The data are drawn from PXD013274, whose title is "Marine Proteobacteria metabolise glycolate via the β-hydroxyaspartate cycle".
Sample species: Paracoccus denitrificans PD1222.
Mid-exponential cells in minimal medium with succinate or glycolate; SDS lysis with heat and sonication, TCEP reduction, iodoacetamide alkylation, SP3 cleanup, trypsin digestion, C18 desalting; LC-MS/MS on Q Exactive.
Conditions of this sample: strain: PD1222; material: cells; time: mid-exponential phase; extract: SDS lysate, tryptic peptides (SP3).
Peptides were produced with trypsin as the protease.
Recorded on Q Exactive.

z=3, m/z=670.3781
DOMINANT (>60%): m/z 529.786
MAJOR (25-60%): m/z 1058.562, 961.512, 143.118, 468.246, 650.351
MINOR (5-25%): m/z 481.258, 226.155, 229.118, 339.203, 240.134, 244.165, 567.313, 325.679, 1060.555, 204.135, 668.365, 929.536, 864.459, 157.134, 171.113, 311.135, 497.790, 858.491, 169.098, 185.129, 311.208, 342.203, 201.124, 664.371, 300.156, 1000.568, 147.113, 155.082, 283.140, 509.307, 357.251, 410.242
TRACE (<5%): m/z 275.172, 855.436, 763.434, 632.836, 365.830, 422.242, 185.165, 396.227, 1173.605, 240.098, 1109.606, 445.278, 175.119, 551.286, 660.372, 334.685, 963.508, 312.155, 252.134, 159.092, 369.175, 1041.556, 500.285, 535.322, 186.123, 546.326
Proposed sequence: GLPAAVEVTLPPGFNTGLAGK
Estimated probability: 0.90
Chemical formula: C92H149N23O27
Explained intensity: 67%
Measured neutral mass: 2008.112 Da
Stretches of unproven order: G1-L2, P3-A4, E7-L10, G13-F14, G17-L18
Ions assigned:
- a2, 143.118
- y1, 147.113
- int PG, 155.082
- int LA-28, 157.134
- int PA, 169.098
- b2, 171.113
- int LA, 185.129
- y2-18, 186.123
- int VT, 201.124
- y2, 204.135
- int VE, 229.118
- int PAA, 240.134
- int PPG, 252.134
- y3, 275.172
- int AVE, 300.156
- a4, 311.208
- b4, 339.203
- b5, 410.242
- y5, 445.278
- int PAAVE, 468.246
- y10^2, 481.258
- b6, 509.307
- y11^2, 529.786
- y6, 546.326
- int PAAVEV, 567.313
- y7, 660.372
- prec-18^3, 664.371
- y9, 864.459
- y10, 961.512
- y11, 1058.562